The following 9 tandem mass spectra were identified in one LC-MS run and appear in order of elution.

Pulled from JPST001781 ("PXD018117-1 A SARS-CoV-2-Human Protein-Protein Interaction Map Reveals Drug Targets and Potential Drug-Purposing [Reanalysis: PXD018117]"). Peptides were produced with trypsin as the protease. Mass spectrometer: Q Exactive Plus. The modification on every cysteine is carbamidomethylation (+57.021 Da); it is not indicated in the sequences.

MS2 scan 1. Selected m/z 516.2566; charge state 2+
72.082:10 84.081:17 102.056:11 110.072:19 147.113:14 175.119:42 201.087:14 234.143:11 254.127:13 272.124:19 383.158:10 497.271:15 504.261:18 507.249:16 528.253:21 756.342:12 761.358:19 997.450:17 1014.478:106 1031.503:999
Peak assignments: y1+ +R at 175.119 | y4+ +PMT at 504.261 | y6+ +EQ at 761.358 | b4+ at 528.253 | b6+ +PM at 756.342 | b2-NH3+ at 254.127 | precursor-H2O++ at 507.249 | precursor+ at 1031.503 | imm(E) at 102.056
Putative peptide: NREQPMTR - 90%

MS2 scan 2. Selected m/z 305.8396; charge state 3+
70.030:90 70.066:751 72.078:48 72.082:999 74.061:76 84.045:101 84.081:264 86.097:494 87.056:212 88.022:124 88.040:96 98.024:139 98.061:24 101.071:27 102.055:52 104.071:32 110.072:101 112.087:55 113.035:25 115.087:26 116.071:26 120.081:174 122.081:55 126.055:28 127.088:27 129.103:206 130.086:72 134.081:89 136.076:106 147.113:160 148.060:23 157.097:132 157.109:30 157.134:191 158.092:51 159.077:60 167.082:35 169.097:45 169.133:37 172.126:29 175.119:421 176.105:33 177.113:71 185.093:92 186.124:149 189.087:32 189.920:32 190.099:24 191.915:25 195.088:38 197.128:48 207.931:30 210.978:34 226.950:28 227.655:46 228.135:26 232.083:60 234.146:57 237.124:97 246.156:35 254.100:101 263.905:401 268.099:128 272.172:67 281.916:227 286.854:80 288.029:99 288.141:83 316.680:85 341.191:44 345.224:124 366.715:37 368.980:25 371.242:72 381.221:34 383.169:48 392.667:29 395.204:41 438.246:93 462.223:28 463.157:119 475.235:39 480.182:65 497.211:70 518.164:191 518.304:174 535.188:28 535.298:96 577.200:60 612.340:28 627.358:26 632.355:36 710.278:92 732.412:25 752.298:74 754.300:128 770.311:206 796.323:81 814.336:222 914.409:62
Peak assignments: y1+ +K at 147.113 | y1++ at 74.061 | y3+ +GH at 341.191 | y4+ +P at 438.246 | y5+ +P at 535.298 | y6+ +P at 632.355 | y6++ at 316.680 | b2+ +VP at 197.128 | b4+ +SP at 381.221 | y1-H2O+ at 129.103 | y1-NH3+ at 130.086 | a2+ at 169.133 | imm(P) at 70.066 | imm(V) at 72.082 | imm(K-NH3) at 84.081 | imm(H) at 110.072
Putative peptide: VPSPPPGHK - 99%

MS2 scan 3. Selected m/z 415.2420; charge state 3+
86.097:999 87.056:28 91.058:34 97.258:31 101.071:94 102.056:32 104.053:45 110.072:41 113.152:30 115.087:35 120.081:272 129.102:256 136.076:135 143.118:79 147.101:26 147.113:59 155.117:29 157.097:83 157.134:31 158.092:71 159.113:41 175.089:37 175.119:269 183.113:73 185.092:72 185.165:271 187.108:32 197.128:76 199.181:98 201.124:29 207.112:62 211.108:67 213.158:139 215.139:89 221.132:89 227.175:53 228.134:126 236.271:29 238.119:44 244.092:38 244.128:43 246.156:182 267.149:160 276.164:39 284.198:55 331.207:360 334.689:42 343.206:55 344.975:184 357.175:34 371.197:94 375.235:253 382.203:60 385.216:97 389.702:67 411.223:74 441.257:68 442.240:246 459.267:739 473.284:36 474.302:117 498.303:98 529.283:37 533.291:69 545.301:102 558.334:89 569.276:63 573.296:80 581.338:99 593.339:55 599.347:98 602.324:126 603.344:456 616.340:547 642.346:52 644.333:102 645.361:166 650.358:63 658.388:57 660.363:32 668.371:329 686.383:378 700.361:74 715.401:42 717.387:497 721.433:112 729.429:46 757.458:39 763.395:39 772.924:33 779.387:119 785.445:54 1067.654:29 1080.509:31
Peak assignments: y1+ +R at 175.119 | y3+ +GV at 331.207 | y4+ +Q at 459.267 | y5+ +V at 558.334 | y6+ +S at 645.361 | b3+ +IRD at 385.216 | b4+ +L at 498.303 | b5+ +T at 599.347 | b6+ +S at 686.383 | b7+ +V at 785.445 | y1-NH3+ at 158.092 | y4-H2O+ at 441.257 | y4-NH3+ at 442.240 | b5-H2O+ at 581.338 | b6-H2O+ at 668.371 | b6-H2O++ at 334.689 | a6+ at 658.388 | a7+ at 757.458 | imm(L/I) at 86.097 | imm(Q) at 101.071
Putative peptide: IRDLTSVQGVR - 99%

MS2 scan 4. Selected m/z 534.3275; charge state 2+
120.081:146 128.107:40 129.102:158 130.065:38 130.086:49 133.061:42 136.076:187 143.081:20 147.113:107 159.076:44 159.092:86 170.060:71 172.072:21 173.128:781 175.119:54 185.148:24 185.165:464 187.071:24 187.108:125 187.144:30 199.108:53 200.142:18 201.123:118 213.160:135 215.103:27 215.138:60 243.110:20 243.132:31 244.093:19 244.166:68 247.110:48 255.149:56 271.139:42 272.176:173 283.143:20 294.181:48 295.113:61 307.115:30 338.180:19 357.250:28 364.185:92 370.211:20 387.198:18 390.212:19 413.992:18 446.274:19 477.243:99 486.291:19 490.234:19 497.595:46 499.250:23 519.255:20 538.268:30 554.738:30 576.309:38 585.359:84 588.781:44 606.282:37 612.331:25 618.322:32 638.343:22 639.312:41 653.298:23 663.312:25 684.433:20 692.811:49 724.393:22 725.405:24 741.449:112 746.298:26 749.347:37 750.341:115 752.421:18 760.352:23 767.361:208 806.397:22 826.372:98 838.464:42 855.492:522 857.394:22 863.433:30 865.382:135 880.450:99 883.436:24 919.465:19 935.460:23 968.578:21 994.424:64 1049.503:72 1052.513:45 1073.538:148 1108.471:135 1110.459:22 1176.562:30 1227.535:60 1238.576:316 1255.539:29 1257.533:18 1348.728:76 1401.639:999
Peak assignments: y1+ +K at 147.113 | y2+ +P at 244.166 | y3+ +L at 357.250 | y4+ +E at 486.291 | y5+ +V at 585.359 | y6+ +V at 684.433 | y7+ +G at 741.449 | y8+ +N at 855.492 | y9+ +I at 968.578 | b2+ +VI at 213.160 | y1-H2O+ at 129.102 | y1-NH3+ at 130.086 | y8-NH3+ at 838.464 | a2+ at 185.165 | int(NGV) at 271.139 | int(NGVV) at 370.211
Putative peptide: VINGVVELPK - 99%

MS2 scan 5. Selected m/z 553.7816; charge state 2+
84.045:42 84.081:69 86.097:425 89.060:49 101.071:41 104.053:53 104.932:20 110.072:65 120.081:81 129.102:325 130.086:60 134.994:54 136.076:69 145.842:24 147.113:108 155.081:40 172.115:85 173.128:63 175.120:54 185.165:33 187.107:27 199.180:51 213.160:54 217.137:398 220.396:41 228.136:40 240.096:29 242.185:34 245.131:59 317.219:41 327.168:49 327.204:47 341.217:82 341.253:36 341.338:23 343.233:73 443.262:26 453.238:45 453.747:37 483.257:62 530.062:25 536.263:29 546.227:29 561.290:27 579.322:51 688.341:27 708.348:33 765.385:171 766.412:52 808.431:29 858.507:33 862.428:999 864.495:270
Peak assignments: y1+ +K at 147.113 | y3+ +GI at 317.219 | y5+ +ED at 561.290 | y6+ +F at 708.348 | y7+ +G at 765.385 | y8+ +P at 862.428 | b2+ +MI at 245.131 | y1-H2O+ at 129.102 | y1-NH3+ at 130.086 | y2-H2O+ at 242.185 | a2+ at 217.137 | int(PG) at 155.081 | imm(E-H2O) at 84.045 | imm(K-NH3) at 84.081 | imm(L/I) at 86.097 | imm(M) at 104.053 | imm(F) at 120.081
Putative peptide: MIPGFEDGIK - 99%

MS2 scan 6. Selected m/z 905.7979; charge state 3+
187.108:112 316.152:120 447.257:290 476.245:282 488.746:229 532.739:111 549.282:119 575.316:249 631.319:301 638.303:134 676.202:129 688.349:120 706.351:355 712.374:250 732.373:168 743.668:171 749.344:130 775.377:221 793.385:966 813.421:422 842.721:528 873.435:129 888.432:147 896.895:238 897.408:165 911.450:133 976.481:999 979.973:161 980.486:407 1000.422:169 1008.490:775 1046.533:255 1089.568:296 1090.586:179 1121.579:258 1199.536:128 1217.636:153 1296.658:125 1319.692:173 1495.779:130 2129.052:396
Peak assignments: y4+ at 476.245 | y5+ +V at 575.316 | y6+ +H at 712.374 | y7+ +T at 813.421 | y8+ +Y at 976.481 | y8++ at 488.746 | y9+ +I at 1089.568 | y10+ +Q at 1217.636 | y16++ at 911.450 | y17++ +H at 979.973 | y18++ +G at 1008.490 | y19+ +L at 2129.052 | y20++ +L at 1121.579 | b12+ at 1296.658 | int(SDL) at 316.152
Putative peptide: VVQM(+15.99)LLGHSDLSTTQIYTHVATER - 99%

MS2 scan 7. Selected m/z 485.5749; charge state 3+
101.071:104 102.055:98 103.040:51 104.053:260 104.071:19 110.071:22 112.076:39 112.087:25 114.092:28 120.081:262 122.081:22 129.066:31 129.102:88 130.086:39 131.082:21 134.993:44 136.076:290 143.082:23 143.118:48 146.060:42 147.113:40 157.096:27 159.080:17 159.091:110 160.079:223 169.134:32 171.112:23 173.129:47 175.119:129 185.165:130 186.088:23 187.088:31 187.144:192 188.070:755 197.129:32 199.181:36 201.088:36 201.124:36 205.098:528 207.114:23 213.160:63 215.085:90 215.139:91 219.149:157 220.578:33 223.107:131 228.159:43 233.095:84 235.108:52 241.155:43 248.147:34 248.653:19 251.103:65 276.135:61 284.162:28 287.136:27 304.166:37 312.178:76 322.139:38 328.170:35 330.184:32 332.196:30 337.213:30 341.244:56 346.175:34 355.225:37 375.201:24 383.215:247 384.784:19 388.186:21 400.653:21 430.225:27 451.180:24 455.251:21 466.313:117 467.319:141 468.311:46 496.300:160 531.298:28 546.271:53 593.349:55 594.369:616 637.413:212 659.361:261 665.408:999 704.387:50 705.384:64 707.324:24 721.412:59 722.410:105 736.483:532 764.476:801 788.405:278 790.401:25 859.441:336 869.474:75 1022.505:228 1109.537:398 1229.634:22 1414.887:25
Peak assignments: y1+ +R at 175.119 | y2+ +H at 312.178 | y3+ +A at 383.215 | y4+ +L at 496.300 | y4++ at 248.653 | y5+ +Y at 659.361 | y5++ at 330.184 | y6+ +E at 788.405 | y7+ +A at 859.441 | y7++ at 430.225 | y8+ +Y at 1022.505 | y9+ +S at 1109.537 | b2+ +MT at 233.095 | b3+ +L at 346.175 | y9-H2O++ at 546.271 | b2-H2O+ at 215.085 | b3-H2O+ at 328.170 | a2+ at 205.098 | int(SYA) at 322.139 | int(SYAE) at 451.180 | imm(E) at 102.055 | imm(M) at 104.053 | imm(H) at 110.071 | imm(R-NH3) at 112.087 | imm(Y) at 136.076
Putative peptide: MTLSYAEYLAHR - 99%

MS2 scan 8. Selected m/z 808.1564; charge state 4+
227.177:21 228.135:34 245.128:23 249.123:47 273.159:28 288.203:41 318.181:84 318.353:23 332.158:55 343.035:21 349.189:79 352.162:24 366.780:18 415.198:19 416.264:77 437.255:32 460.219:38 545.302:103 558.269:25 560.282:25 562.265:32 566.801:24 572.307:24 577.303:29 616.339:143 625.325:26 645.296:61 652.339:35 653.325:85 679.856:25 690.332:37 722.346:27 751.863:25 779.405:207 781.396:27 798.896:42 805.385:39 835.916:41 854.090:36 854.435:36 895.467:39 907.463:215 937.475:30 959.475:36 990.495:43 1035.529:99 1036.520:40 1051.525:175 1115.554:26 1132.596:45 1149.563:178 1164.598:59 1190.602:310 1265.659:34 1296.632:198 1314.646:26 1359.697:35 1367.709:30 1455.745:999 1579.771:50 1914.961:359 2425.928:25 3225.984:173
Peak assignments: y2+ +LR at 288.203 | y3+ +Q at 416.264 | y4+ +E at 545.302 | y4++ at 273.159 | y5+ +A at 616.339 | y9+ at 1036.520 | y12++ +PPQ at 679.856 | y13+ +P at 1455.745 | y27++++ at 779.405 | b9++ at 562.265 | b21++ at 1190.602 | y16-H2O++ at 895.467 | b7-H2O++ at 415.198
Putative peptide: DLFDMKPFEDALRVPPPPQSVSM(+15.99)AEQLR - 90%

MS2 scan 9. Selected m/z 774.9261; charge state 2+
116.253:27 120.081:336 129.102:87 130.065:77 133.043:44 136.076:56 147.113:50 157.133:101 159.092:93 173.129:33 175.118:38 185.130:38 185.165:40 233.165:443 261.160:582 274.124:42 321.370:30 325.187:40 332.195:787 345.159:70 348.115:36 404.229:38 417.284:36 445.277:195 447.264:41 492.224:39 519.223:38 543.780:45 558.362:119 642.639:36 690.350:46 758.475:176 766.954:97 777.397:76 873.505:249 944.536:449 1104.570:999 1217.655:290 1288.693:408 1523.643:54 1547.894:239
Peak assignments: y1+ +K at 147.113 | y6+ at 558.362 | y8+ +SI at 758.475 | y9+ +D at 873.505 | y10+ +A at 944.536 | y13+ +ALC at 1288.693 | b2+ +FL at 261.160 | b3+ +A at 332.195 | b4+ +L at 445.277 | b10+ at 1104.570 | b11+ +I at 1217.655 | y1-H2O+ at 129.102 | y11-H2O++ at 543.780 | a2+ at 233.165 | a4+ at 417.284 | int(LA-CO) at 157.133 | int(LA) at 185.130 | int(ALC) at 345.159 | imm(F) at 120.081 | imm(C(cam)) at 133.043
Putative peptide: FLALCADSIIIGGAK - 99%